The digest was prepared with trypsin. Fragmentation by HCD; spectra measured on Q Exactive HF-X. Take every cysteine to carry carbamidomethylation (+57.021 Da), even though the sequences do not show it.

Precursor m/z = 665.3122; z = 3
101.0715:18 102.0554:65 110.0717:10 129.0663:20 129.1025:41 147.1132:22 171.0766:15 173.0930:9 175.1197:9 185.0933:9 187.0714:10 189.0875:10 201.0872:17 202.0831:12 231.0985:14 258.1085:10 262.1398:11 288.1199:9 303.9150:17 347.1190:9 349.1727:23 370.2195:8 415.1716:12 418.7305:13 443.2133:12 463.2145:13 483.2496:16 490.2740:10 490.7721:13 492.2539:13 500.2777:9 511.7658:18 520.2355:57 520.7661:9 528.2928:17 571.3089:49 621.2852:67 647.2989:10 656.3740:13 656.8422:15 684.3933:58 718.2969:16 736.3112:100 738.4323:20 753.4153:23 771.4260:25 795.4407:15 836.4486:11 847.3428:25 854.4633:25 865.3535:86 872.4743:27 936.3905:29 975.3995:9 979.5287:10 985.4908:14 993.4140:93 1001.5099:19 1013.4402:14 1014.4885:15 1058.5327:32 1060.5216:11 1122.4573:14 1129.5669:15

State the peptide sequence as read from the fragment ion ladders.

Charge 3+ and m/z 665.3122 put the neutral mass of the precursor at 1992.915 Da.

Start at 19.018 (water plus a proton) and follow the y series from the C-terminus:
y1 147.1132: +128.0954 = K
y2 262.1398: +115.0266 = D
y3 349.1727: +87.0329 = S
y4 463.2145: +114.0418 = N
y5 520.2355: +57.0210 = G
y6 621.2852: +101.0497 = T
y7 736.3112: +115.0260 = D
y8 865.3535: +129.0423 = E
y9 936.3905: +71.0370 = A
y10 993.4140: +57.0235 = G
y11 1122.4573: +129.0433 = E
From the final y ion to the whole peptide (MH+): 871.46 = an unassigned stretch

Starting from a proton (1.007), the b series reads from the N-terminus:
b? 500.2777: +499.2704 = an unassigned stretch
b? 571.3089: +71.0312 = A
b? 684.3933: +113.0844 = L/I
b? 771.4260: +87.0327 = S
b? 872.4743: +101.0483 = T
b? 1001.5099: +129.0356 = E
b? 1058.5327: +57.0228 = G
b? 1129.5669: +71.0342 = A

Reading, N- to C-terminus: [gap 499.2704]ALSTEGAEDTGNSDK (unresolved stretches are given as masses). L is written for L/I.

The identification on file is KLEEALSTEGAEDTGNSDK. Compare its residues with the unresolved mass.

Gap 499.2704 -> KLEE (499.264)
Total: 1992.912 Da calculated, 1992.915 Da from the precursor.

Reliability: 99%
Peak annotations: 101.0715: int(GA-CO), 102.0554: Imm-E, 129.0663: int(GA), 129.1025: y1-H2O, 147.1132: y1, 171.0766: int(ST-H2O), 173.0930: int(EA-CO), 187.0714: int(EG), 189.0875: int(ST), 201.0872: int(EA), 202.0831: int(NS), 231.0985: int(TE), 258.1085: int(EGA), 262.1398: y2, 288.1199: int(TEG), 349.1727: y3, 443.2133: int(LEEA), 463.2145: y4, 483.2496: b4-NH3, 492.2539: b9-H2O++, 500.2777: b4, 520.2355: y5, 520.7661: b10-H2O++, 571.3089: b5, 621.2852: y6, 684.3933: b6, 718.2969: y7-H2O, 736.3112: y7, 753.4153: b7-H2O, 771.4260: b7, 847.3428: y8-H2O, 854.4633: b8-H2O, 865.3535: y8, 872.4743: b8, 936.3905: y9, 975.3995: y10-H2O, 993.4140: y10, 1001.5099: b9, 1058.5327: b10, 1122.4573: y11, 1129.5669: b11